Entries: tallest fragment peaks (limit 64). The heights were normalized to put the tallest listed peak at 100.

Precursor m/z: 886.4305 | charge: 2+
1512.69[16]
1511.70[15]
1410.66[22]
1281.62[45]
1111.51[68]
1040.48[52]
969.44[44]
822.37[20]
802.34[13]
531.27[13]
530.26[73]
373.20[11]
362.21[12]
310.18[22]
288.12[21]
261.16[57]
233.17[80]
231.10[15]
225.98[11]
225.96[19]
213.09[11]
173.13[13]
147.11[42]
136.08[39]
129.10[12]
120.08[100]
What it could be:
- LFTEGIAAFYEGYYK | secure
Mods: none
Molecular formula: C87H118N16O24
Monoisotopic mass: 1770.8505 Da
Intensity explained: 89%
Backbone bonds with an ion: 10 of 14
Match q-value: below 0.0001
Source protein: Monodehydroascorbate reductase (AFRR, Q43497)
Residues: 202-216
Precursor neutral mass: 1770.846 Da
Peaks accounted for:
1512.69[16] (none)
1511.70[15] (y13)
1410.66[22] (y12)
1281.62[45] (y11)
1111.51[68] (y9)
1040.48[52] (y8)
969.44[44] (y7)
822.37[20] (y6)
802.34[13] (none)
531.27[13] (none)
530.26[73] (y4)
373.20[11] (none)
362.21[12] (b3)
310.18[22] (y2)
288.12[21] (internal TEG)
261.16[57] (b2)
233.17[80] (a2)
231.10[15] (internal TE)
225.98[11] (none)
225.96[19] (none)
213.09[11] (internal TE-H2O)
173.13[13] (none)
147.11[42] (y1)
136.08[39] (Imm-Y)
129.10[12] (y1-H2O)
120.08[100] (Imm-F)

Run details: Species: Solanum lycopersicum. The sample: strain: Micro-Tom; material: stamens from 10 mm floral buds. The protease used was trypsin. Spectra from Q Exactive.